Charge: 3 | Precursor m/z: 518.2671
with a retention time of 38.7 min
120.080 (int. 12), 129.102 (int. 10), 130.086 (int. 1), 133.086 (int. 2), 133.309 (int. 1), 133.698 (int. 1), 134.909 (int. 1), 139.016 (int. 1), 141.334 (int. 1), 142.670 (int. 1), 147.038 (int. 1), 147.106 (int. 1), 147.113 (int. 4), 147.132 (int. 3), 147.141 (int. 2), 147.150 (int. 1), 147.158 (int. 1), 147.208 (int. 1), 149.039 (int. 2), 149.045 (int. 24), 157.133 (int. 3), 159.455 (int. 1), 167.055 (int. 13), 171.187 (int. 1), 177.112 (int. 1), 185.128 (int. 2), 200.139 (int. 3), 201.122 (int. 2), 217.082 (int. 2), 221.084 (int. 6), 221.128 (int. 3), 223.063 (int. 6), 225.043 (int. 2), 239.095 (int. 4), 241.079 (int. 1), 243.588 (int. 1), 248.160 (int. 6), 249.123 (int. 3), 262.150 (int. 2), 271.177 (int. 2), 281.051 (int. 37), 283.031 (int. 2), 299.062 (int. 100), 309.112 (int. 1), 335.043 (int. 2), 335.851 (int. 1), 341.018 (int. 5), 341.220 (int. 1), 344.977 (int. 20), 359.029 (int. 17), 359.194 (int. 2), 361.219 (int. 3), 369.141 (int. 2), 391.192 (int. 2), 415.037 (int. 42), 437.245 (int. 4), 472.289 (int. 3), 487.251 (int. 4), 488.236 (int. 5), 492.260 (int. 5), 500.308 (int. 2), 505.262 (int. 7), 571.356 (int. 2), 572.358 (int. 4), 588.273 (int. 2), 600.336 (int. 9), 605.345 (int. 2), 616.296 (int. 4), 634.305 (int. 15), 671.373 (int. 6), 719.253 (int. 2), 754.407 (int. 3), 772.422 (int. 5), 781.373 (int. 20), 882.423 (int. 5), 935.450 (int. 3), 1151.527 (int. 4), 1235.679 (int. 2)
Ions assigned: y1 147.113, y2 248.160, y4 505.262, y5 634.305, y6 781.373, y6++ 391.192, y7 882.423, b2 200.139, b3 271.177, b6 600.336, b7 671.373, b8 772.422, y1-H2O 129.102, y1-NH3 130.086, y3-H2O 359.194, y4-H2O 487.251, y4-NH3 488.236, y5-H2O 616.296, y8-H2O 935.450, y10-H2O 1151.527, b8-H2O 754.407, immonium F 120.080
Putative peptide: AKAITDATFEQETK (confident, 99%)
Error: +0.9 ppm; Bonds covered: 9 of 13; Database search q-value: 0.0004

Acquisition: The biological source of the sample is Streptococcus pneumoniae. Surface proteomics of 11 genetically diverse clinical Streptococcus pneumoniae strains, selected by pan-genome analysis, to find species-specific protein and peptide biomarkers for diagnostics and treatment targets. Each strain was surface-shaved with trypsin in three biological replicates and analysed by label-free LC-MS/MS. Recorded for this sample: strain: CCUG 17113; material: intact cells (surface-shaved peptides); medium: Columbia agar with 5% horse blood; time: 18 h (stationary phase); extract: trypsin surface shaving; method: Orbitrap Fusion Lumos, DDA. Proteins were subjected to digestion with trypsin.